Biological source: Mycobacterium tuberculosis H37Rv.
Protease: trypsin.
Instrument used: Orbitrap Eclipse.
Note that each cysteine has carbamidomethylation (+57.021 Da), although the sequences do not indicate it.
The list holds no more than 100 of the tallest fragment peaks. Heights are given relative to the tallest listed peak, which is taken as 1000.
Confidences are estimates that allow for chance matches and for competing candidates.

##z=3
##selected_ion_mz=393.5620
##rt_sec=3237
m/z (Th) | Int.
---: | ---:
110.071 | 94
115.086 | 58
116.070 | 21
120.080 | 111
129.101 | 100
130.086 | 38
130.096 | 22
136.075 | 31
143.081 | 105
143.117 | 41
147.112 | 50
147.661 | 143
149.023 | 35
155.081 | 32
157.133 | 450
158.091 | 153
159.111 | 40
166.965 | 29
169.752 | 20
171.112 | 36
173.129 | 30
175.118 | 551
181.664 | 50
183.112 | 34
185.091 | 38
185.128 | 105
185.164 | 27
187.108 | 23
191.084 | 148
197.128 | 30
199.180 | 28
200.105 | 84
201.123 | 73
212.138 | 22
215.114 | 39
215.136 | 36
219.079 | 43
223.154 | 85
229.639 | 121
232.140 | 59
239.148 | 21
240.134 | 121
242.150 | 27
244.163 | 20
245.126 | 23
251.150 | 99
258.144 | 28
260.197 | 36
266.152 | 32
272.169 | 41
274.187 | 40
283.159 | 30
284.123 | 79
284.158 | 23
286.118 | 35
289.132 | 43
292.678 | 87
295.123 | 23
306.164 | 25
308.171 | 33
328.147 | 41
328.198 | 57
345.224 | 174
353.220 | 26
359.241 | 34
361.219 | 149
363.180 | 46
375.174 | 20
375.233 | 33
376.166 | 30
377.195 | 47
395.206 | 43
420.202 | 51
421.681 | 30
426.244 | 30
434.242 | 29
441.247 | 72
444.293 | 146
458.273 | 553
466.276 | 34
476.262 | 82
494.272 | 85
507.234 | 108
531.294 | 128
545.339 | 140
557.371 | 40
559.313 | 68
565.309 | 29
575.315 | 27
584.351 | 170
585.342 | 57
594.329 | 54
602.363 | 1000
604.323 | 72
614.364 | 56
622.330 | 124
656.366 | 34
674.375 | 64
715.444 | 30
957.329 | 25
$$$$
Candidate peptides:
  HLGSVAGVPSVR (confidence 0.90)
Modified residues: none
Elemental formula: C51H87N17O15
Calculated monoisotopic mass: 1177.6568 Da
Share of listed intensity explained: 34%
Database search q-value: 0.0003
Source protein: Probable nonspecific lipid-transfer protein (Rv1627c, O06144)
Residues: 232-243
Species: Mycobacterium tuberculosis
Measured neutral mass: 1177.664 Da
Order not shown by the fragments: H1-L2
Fragment assignments: 110.071 [imm(H)] | 158.091 [y1-NH3] | 175.118 [y1] | 223.154 [a2] | 229.639 [y4²⁺] | 240.134 [internal-LGS-H2O] | 251.150 [b2] | 258.144 [internal-LGS] | 266.152 [internal-VPS-H2O] | 274.187 [y2] | 283.159 [b6²⁺] | 284.158 [internal-VPS] | 308.171 [b3] | 361.219 [y3] | 377.195 [b4-H2O] | 395.206 [b4] | 441.247 [y4-NH3] | 458.273 [y4] | 466.276 [a5] | 476.262 [b5-H2O] | 494.272 [b5] | 565.309 [b6] | 604.323 [b7-H2O] | 614.364 [y6] | 622.330 [b7]
Looks chimeric with: ALGTVLGR, charge 2, m/z 393.75; its peaks: 185.128 [b2] | 232.140 [y2] | 242.150 [b3] | 345.224 [y3] | 444.293 [y4] | 545.339 [y5] | 602.363 [y6] | 715.444 [y7]